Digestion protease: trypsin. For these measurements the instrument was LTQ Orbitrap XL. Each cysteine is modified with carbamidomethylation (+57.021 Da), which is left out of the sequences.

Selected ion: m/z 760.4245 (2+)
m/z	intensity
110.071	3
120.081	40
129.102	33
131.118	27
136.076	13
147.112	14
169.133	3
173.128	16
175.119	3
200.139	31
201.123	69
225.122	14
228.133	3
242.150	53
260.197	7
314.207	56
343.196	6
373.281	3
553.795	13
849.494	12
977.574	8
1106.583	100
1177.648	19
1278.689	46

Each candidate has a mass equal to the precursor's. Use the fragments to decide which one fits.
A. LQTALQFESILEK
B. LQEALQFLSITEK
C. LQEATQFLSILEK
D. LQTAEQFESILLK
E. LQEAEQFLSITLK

Select D (LQTAEQFESILLK). Matched b and y ions: 5 for A, 3 for B, 5 for C, 9 for D and 4 for E.

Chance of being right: 99%
Ions assigned: immonium F (120.081) | y1-H2O+ (129.102) | y1+ (147.112) | b2-NH3+ (225.122) | b2+ (242.150) | y2+ (260.197) | internal SIL (314.207) | b3+ (343.196) | y3+ (373.281) | y7+ (849.494) | y8+ (977.574) | y10+ (1177.648) | y11+ (1278.689)